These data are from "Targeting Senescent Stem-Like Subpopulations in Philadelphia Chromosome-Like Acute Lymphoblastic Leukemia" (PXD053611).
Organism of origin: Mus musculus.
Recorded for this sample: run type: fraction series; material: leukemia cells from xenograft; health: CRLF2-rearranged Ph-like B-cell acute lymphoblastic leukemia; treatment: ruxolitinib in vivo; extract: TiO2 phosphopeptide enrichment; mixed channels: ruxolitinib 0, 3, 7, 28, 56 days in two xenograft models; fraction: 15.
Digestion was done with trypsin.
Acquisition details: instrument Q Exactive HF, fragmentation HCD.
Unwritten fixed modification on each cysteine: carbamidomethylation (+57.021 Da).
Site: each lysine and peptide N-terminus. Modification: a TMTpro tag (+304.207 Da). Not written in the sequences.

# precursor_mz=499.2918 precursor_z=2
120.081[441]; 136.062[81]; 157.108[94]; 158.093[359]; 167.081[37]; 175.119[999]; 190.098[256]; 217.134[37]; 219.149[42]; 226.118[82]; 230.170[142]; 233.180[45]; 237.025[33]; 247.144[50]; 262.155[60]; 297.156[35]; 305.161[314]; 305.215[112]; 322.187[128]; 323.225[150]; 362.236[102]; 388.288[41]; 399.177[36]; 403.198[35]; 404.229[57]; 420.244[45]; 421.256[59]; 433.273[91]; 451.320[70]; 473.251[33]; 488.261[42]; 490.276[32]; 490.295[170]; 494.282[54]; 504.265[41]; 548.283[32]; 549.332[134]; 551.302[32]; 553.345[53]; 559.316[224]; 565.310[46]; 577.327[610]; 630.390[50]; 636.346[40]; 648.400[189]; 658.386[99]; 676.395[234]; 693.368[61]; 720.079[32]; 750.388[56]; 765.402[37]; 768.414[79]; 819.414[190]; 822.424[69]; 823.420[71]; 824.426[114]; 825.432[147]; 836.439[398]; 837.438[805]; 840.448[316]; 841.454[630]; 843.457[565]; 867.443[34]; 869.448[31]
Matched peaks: 175.12 [y1], 322.19 [y2], 421.26 [y3], 565.31 [y5], 636.35 [y6], 362.24 [b1], 433.27 [b2], 490.30 [b3], 577.33 [b4], 676.40 [b5], 157.11 [y1-H2O], 158.09 [y1-NH3], 305.16 [y2-NH3], 404.23 [y3-NH3], 490.28 [y4-H2O], 548.28 [y5-NH3], 559.32 [b4-H2O], 658.39 [b5-H2O], 549.33 [a4], 648.40 [a5], 219.15 [int(VF-CO)], 247.14 [int(VF)], 120.08 [imm F], 305.22 [whole tag]
Shortlist:
  GAGSVFR (99%)
Mods: only the fixed ones | Chemical formula: C38[13C]7H73N11[15N]2O12 | Calculated monoisotopic mass: 996.5677 Da | Precursor mass error: +1.3 ppm | Share of listed intensity explained: 48% | Cleavages seen: 6 of 6 | Source protein: Large ribosomal subunit protein uL2 (Rpl8, P62918) | Protein positions: 11-17 | Species: Mus musculus | Neutral mass: 996.569 Da